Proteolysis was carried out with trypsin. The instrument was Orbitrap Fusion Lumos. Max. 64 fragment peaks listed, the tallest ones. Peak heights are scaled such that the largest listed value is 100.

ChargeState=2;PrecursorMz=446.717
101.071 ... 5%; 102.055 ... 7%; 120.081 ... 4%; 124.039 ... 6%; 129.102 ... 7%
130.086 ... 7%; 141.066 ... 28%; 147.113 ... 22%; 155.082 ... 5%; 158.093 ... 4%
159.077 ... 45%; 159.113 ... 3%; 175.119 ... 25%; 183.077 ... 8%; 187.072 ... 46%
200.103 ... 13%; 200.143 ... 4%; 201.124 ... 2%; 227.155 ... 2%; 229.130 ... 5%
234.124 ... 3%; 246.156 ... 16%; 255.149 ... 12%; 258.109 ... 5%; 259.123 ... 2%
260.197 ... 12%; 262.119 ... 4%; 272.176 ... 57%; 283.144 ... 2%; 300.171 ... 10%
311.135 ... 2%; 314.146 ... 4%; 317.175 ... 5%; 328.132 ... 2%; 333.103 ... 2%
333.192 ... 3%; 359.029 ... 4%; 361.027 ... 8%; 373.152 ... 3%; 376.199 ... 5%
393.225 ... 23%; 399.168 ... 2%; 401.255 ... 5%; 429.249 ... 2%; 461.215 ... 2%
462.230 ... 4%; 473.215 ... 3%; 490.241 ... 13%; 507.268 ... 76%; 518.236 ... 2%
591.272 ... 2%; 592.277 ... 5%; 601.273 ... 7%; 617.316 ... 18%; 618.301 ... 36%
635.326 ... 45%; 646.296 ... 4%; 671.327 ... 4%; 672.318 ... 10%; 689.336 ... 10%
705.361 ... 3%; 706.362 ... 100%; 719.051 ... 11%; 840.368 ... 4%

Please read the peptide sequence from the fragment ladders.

The precursor ion at m/z 446.717 carries charge 2+, so its neutral mass is 891.419 Da.

y series, C-terminal residue first, counted from water plus a proton (19.018):
y1 175.119: +156.101 = R
y2 246.156: +71.037 = A
y3 393.225: +147.069 = F
y4 507.268: +114.043 = N
y5 635.326: +128.058 = Q
y6 706.362: +71.036 = A
Gap between the last y ion and the whole peptide (MH+): 186.06 = a gap, perhaps W, or A + D, or E + G

b ions, from the N-terminus, starting at a proton (1.007):
b? 187.072: +186.065 = a gap, perhaps W, or A + D, or E + G
b? 258.109: +71.037 = A

Together the steps give <186.065>AQNFAR, with each open stretch written as its mass.

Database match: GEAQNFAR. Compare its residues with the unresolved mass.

GE accounts for the 186.065 gap (calc. 186.064).
Whole peptide: calculated 891.420 Da, measured 891.419.

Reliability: 99%
Assigned peaks: Imm-Q 101.071, Imm-E 102.055, Imm-F 120.081, y1-NH3 158.093, a2 159.077, y1 175.119, b2 187.072, int(AQ) 200.103, y2-NH3 229.130, int(NF-CO) 234.124, y2 246.156, b3 258.109, int(NF) 262.119, int(AQN) 314.146, y3-NH3 376.199, y3 393.225, int(AQNF) 461.215, y4-NH3 490.241, y4 507.268, y5-NH3 618.301, y5 635.326, y6-NH3 689.336, y6 706.362